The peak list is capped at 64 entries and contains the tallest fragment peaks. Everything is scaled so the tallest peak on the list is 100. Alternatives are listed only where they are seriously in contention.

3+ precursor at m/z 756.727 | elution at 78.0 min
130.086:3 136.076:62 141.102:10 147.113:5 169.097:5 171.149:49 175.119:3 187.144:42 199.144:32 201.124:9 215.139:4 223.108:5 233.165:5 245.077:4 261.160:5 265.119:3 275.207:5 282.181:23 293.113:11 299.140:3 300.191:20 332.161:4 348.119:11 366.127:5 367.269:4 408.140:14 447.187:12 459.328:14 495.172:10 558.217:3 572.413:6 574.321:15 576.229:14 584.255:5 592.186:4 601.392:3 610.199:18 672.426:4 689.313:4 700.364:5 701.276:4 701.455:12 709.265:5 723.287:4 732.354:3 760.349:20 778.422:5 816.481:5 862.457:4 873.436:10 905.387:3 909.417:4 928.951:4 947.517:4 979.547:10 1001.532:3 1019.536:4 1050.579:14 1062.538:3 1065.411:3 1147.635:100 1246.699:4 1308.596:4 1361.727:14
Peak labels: 147.113 [y1 +K], 275.207 [y2 +K], 459.328 [y4 +AL], 572.413 [y5 +I], 701.455 [y6 +E], 816.481 [y7 +D], 979.547 [y8 +Y], 1050.579 [y9 +A], 1147.635 [y10 +P], 574.321 [y10^2+], 1246.699 [y11 +V], 1361.727 [y12 +D], 199.144 [b2 +VV], 300.191 [b3 +T], 130.086 [y1-NH3], 282.181 [b3-H2O], 171.149 [a2], 141.102 [int. PA-CO], 169.097 [int. PA], 187.144 [int. TI-CO], 201.124 [int. VT], 215.139 [int. TI], 245.077 [int. ED], 265.119 [int. YE-CO], 293.113 [int. YE], 332.161 [int. PAY], 348.119 [int. DSY-H2O], 366.127 [int. DSY], 408.140 [int. YED], 447.187 [int. PAYD], 495.172 [int. DSYE], 576.229 [int. PAYDE], 689.313 [int. PAYDEI], 136.076 [Imm-Y]
Possible identities: {"VVTIDSYEDVPAYDEIALKK": "very high"}
PTMs: none | Theoretical neutral mass: 2267.1573 Da | Bonds covered: 13 of 19 | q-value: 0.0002 | From protein: Cysteine proteinase RD21a (KK1_030013, A0A151S0H6) | Residues: 237-256 | Neutral mass: 2267.159 Da | Stretches of unproven order: I4-E8, A17-L18

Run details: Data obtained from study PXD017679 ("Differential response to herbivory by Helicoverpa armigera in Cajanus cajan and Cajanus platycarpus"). The sample under study is from Cajanus cajan. Cleaved with trypsin. Instrument | Q Exactive HF.